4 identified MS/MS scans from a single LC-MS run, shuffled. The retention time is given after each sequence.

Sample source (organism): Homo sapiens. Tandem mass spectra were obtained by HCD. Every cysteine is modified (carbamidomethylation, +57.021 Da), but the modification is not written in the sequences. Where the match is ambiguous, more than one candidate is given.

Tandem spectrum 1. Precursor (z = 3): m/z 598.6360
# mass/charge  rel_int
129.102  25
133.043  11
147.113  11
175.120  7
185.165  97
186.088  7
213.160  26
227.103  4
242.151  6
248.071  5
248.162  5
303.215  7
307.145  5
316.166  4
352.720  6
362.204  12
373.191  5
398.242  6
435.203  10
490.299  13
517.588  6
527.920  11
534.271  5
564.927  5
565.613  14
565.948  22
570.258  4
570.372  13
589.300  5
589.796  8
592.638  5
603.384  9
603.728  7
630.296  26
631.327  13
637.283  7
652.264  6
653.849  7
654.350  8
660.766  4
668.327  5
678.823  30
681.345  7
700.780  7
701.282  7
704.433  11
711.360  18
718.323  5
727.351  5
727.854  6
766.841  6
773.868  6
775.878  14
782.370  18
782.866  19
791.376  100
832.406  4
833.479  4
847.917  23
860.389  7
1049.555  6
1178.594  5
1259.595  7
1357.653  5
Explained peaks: y13²⁺ 791.376; a2 185.165; b2 213.160; y1-H2O 129.102; y14²⁺ 847.917; y14³⁺ 13C 565.948; y13-NH3²⁺ 782.866; y12²⁺ 711.360; y13-H2O²⁺ 782.370; y14³⁺ 565.613; y4 490.299; y3 362.204; y13³⁺ 527.920; y1 147.113; y6 704.433; immonium C(cam) 133.043; y5 603.384; y11²⁺ 13C 654.350; y10²⁺ 589.796; b7 860.389; y11²⁺ 653.849; y9 1049.555; b13²⁺ 773.868; y6²⁺ 352.720; y2 248.162; p-H2O³⁺ 592.638; y10 1178.594; b6-H2O 727.351; b3 373.191; y7 833.479
Likeliest peptide: VICDKEDTETIKNTK
Match confidence: very high
Other candidates: none in contention
RT: 23.0 min

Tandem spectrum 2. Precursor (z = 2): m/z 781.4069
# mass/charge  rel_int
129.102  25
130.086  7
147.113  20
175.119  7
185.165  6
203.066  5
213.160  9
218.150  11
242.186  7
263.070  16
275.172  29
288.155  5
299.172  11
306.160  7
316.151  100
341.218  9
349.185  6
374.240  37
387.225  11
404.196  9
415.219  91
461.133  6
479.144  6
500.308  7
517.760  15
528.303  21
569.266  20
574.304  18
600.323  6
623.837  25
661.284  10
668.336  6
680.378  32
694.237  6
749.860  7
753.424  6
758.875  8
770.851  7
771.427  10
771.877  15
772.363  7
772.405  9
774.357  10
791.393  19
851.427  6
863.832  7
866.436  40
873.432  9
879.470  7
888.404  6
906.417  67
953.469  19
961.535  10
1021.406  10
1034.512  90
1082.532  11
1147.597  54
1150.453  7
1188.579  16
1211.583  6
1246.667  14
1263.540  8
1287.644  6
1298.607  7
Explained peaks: b3 316.151; b4 415.219; y10 1034.512; y9 906.417; y11 1147.597; y4 374.240; y13²⁺ 680.378; y3 275.172; y1-H2O 129.102; y12²⁺ 623.837; b5 528.303; y1 147.113; y8 791.393; y11²⁺ 574.304; b11 1188.579; y10²⁺ 517.760; y12 1246.667; y2 218.150; a4 387.225; y8-NH3 774.357; b7 771.427; IV internal 213.160; p-H2O²⁺ 772.405; IK internal 242.186; a5 500.308; y1-NH3 130.086; y9-H2O 888.404; b12 1287.644; IV-CO internal 185.165; b2 203.066; a3 288.155
Likeliest peptide: SDIVIKDSNTDVGAK
Match confidence: very high
Other candidates: none in contention
RT: 32.1 min

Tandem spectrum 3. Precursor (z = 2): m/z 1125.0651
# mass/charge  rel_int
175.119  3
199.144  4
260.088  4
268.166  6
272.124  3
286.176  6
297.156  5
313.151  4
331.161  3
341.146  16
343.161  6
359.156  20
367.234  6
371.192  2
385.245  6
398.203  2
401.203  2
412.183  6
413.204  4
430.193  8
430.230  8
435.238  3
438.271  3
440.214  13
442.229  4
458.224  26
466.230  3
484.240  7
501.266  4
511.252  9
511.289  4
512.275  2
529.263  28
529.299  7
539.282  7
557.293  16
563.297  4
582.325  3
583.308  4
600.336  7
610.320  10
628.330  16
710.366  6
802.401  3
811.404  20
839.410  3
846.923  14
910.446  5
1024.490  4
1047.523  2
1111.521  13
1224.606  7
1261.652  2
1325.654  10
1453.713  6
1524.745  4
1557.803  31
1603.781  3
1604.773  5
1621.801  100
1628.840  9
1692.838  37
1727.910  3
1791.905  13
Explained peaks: y14 1621.801; y15 1692.838; y14-CH4SO 1557.803; b5 458.224; y14²⁺ 811.404; b4 359.156; b7 628.330; b6 557.293; b4-H2O 341.146; y15²⁺ 846.923; b5-H2O 440.214; y16 1791.905; y9 1111.521; y11 1325.654; b7-H2O 610.320; y15-CH4SO 1628.840; a5 430.230; a7 600.336; y10 1224.606; b6-H2O 539.282; a6 529.299; y12 1453.713; VAP internal 268.166; SVV internal 286.176; SVVV internal 385.245; y5 710.366; VVAP internal 367.234; PAQ internal 297.156; y7 910.446; y14-NH3 1604.773; y8 1024.490; b3 260.088; VV internal 199.144; y13 1524.745; y4 563.297; PAQTL internal 511.289; a4 331.161; y6 839.410; y3 435.238; y16-CH4SO 1727.910; y14-H2O²⁺ 802.401; y14-H2O 1603.781; y1 175.119; DSVV internal 401.203; PAQT internal 398.203; y9-CH4SO 1047.523; y11-CH4SO 1261.652
Likeliest peptide: GDSVVVAPAQTLSNAEFQM(ox)LR
Match confidence: very high
Other candidates: none in contention
RT: 78.4 min

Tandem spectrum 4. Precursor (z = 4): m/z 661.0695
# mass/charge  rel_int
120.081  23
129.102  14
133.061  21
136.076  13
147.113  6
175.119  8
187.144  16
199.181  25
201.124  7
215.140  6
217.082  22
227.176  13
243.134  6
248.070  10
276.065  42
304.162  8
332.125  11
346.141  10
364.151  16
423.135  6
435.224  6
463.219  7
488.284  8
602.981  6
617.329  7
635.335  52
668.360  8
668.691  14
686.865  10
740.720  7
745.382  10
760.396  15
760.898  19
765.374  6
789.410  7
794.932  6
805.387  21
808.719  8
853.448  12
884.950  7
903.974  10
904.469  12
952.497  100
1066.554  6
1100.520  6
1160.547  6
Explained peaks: y16²⁺ 952.497; y16³⁺ 635.335; b2 276.065; immonium F 120.081; SE internal 217.082; y12²⁺ 13C 760.898; FSE internal 364.151; y12²⁺ 760.396; y17³⁺ 13C 668.691; y15²⁺ 13C 904.469; y14²⁺ 853.448; FSE-H2O internal 346.141; y15²⁺ 903.974; a2 248.070; y11²⁺ 686.865; y17³⁺ 668.360; y1 175.119; y2 304.162; y20³⁺ 789.410; FSEV internal 463.219; y18²⁺ 1066.554; b3 423.135; y15³⁺ 602.981; b20-H2O²⁺ 1160.547; TSVF internal 435.224
Likeliest peptide: DCFSEVPTSVFGEKLREQVEER
Match confidence: very high
Other candidates: none in contention
RT: 79.2 min